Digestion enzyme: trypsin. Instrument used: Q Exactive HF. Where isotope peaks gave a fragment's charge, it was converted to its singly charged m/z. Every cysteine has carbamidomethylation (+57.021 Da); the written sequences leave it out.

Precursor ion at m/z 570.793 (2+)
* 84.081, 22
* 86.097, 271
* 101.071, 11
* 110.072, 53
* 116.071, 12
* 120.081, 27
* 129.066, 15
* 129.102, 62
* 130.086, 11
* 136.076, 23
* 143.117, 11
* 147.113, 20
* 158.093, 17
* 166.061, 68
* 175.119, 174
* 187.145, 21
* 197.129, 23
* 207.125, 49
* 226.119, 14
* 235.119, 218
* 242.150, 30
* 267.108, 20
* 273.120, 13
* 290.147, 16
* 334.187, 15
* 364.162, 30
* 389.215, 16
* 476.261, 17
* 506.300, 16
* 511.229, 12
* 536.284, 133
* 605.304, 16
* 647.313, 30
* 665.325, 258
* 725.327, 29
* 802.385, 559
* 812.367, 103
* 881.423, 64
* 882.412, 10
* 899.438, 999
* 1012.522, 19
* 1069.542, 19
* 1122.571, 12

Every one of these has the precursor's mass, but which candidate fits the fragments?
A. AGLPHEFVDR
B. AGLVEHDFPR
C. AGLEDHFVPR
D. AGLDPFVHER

A; AGLPHEFVDR. Counting the matched b and y ions gives 13 for A, 6 for B, 6 for C and 6 for D.

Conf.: firm, 99%
Interpreted peaks: 86.097 (imm. L/I) | 101.071 (a2) | 110.072 (imm. H) | 120.081 (imm. F) | 129.066 (b2) | 158.093 (y1-NH3) | 175.119 (y1) | 207.125 (internal PH-CO) | 235.119 (internal PH) | 242.150 (b3) | 267.108 (internal HE) | 273.120 (y2-NH3) | 290.147 (y2) | 364.162 (internal PHE) | 389.215 (y3) | 476.261 (b5) | 511.229 (internal PHEF) | 536.284 (y4) | 605.304 (b6) | 647.313 (y5-H2O) | 665.325 (y5) | 725.327 (internal PHEFVD) | 802.385 (y6) | 881.423 (y7-H2O) | 882.412 (y7-NH3) | 899.438 (y7) | 1012.522 (y8) | 1069.542 (y9)